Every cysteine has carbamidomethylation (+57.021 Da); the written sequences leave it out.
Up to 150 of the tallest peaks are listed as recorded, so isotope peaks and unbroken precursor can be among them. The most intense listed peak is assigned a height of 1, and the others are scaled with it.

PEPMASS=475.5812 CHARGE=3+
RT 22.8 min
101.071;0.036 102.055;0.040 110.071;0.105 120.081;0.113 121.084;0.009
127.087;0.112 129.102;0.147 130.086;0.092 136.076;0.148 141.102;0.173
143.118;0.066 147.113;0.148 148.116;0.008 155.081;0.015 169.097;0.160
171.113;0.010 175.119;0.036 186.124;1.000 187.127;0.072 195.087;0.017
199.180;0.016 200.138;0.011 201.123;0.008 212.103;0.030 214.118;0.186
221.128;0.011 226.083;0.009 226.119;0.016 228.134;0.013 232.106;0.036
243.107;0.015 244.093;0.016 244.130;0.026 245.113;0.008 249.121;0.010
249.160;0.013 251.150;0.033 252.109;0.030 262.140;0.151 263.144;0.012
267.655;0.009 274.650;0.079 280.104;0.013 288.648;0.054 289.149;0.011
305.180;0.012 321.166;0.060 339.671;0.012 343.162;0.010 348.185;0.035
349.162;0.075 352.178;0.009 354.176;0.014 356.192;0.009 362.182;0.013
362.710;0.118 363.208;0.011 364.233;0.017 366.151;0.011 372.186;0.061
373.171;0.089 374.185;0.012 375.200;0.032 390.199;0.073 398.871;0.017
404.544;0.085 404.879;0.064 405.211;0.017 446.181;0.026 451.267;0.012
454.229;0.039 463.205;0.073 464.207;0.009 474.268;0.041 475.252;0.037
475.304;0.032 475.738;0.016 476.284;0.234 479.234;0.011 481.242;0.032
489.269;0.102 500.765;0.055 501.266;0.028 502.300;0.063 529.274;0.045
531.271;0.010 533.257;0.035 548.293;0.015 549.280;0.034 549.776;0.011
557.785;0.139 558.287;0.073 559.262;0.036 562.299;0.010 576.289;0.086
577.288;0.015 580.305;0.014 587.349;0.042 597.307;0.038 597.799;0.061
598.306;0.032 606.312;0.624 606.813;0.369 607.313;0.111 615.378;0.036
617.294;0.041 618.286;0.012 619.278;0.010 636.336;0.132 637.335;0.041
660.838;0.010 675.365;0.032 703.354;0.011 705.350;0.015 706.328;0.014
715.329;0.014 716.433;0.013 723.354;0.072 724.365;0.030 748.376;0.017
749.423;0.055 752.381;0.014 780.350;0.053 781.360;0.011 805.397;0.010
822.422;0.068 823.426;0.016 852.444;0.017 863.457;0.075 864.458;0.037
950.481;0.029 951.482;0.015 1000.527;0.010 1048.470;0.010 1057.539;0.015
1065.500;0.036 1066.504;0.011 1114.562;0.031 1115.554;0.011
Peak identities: 147.113 -> y1 +K, 262.140 -> y2 +D, 390.199 -> y3 +Q, 489.269 -> y4 +V, 636.336 -> y5 +F, 749.423 -> y6 +L, 863.457 -> y7 +N, 1000.527 -> y8 +H, 500.765 -> y8++, 1057.539 -> y9 +G, 529.274 -> y9++, 1114.562 -> y10 +G, 557.785 -> y10++, 606.312 -> y11++ +P, 404.544 -> y11+++, 214.118 -> b2 +NV, 129.102 -> y1-H2O, 130.086 -> y1-NH3, 244.130 -> y2-H2O, 245.113 -> y2-NH3, 372.186 -> y3-H2O, 373.171 -> y3-NH3, 597.307 -> y11-H2O++, 597.799 -> y11-NH3++, 186.124 -> a2, 127.087 -> internal PG-CO, 155.081 -> internal PG, 195.087 -> internal GH, 200.138 -> internal NL-CO, 212.103 -> internal PGG, 228.134 -> internal NL, 244.093 -> internal QD, 252.109 -> internal HN, 343.162 -> internal VQD, 349.162 -> internal PGGH, 366.151 -> internal GGHN, 375.200 -> internal NLF, 463.205 -> internal PGGHN, 474.268 -> internal NLFV, 576.289 -> internal PGGHNL, 101.071 -> immonium Q, 110.071 -> immonium H, 120.081 -> immonium F, 121.084 -> immonium F isotope, 148.116 -> y1 isotope, 187.127 -> a2 isotope, 263.144 -> y2 isotope, 404.879 -> y11+++ isotope, 405.211 -> y11+++ 2nd isotope, 464.207 -> internal PGGHN isotope, 501.266 -> y8++ isotope, 558.287 -> y10++ isotope, 577.288 -> internal PGGHNL isotope, 598.306 -> y11-NH3++ isotope, 606.813 -> y11++ isotope, 607.313 -> y11++ 2nd isotope, 637.335 -> y5 isotope, 864.458 -> y7 isotope
Putative IDs:
1) NVPGGHNLFVQDK, 99%
Elemental formula: C63H97N19O19 | Mass error: +0.7 ppm | Intensity explained: 66% | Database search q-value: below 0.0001 | Measured neutral mass: 1423.722 Da | Residues whose order the peaks leave open: N1-V2

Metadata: This sample is of Nezara viridula origin. Conditions of this sample: material: salivary glands; sex and stage: mature female; extract: soluble protein extract, trypsin digest. Enzymatic digestion was performed using trypsin. The instrument in this experiment was Q Exactive Plus.